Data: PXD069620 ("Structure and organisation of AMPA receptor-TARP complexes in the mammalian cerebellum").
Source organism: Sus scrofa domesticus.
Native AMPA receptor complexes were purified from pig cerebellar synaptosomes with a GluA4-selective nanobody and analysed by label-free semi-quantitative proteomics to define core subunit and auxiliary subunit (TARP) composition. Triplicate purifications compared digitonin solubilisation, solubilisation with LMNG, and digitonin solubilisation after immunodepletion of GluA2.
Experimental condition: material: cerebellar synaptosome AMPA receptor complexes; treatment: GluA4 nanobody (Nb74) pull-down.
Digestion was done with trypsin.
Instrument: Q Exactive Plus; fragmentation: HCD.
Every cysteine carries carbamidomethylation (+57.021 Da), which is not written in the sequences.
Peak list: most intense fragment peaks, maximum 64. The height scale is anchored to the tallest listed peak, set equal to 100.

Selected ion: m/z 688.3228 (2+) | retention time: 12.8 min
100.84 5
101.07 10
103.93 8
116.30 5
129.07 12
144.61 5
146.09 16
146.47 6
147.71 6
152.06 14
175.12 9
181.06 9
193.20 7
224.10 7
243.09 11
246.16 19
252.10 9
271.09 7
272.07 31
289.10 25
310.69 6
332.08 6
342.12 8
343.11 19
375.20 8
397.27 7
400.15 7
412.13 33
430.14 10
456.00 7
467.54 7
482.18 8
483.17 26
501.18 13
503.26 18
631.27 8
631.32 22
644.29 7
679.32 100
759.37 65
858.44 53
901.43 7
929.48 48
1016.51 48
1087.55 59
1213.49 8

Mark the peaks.
y1 +R: 175.12
y2 +A: 246.16
y3 +E: 375.20
y4 +Q: 503.26
y5 +Q: 631.32
y6 +Q: 759.37
y7 +V: 858.44
y8 +A: 929.48
y9 +S: 1016.51
y10 +A: 1087.55
b2 +QC: 289.10
b2-H2O: 271.09
b2-NH3: 272.07
b3-H2O: 342.12
b3-NH3: 343.11
b4-NH3: 430.14
b5-NH3: 501.18
a1: 101.07
precursor-H2O²⁺: 679.32

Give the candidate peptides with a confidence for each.
QCASAVQQQEAR
Reliability: 0.99

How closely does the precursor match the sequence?
The computed m/z is 688.3228; the error is therefore 0.0 ppm.

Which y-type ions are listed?
y1, y2, y3, y4, y5, y6, y7, y8, y9 and y10.

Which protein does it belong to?
Nesprin-1 (A0A480VIL0), residues 7251 to 7262; the same sequence is also encoded elsewhere (other genes: 35).